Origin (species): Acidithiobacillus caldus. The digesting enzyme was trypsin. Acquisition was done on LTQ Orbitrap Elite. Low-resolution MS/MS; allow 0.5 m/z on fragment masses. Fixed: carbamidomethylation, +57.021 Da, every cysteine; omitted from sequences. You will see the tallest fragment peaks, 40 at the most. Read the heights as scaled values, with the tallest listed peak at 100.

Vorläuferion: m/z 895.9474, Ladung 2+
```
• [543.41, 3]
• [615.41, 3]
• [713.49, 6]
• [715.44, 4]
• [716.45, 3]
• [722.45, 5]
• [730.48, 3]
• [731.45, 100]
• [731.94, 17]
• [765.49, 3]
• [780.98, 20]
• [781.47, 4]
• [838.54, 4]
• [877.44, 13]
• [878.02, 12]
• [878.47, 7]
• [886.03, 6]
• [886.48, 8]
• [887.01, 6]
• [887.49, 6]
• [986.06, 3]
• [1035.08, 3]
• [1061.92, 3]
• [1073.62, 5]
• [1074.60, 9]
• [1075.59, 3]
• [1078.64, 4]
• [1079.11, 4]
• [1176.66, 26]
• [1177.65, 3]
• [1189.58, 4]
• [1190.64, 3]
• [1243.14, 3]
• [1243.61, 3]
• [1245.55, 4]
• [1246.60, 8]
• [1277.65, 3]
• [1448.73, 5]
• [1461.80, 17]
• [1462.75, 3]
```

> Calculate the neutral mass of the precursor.
1789.880 Da, from (m/z − 1.00728) × 2.

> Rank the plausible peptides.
{"MVVPSTPQDAYWQLR": "99%"}

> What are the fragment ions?
615.41 = b6; 731.45 = y12++; 765.49 = y5; 780.98 = y13++; 887.01 = prec-H2O++; 1176.66 = y9; 1177.65 = y9 isotope; 1189.58 = b11; 1190.64 = b11 isotope; 1277.65 = y10; 1461.80 = y12; 1462.75 = y12 isotope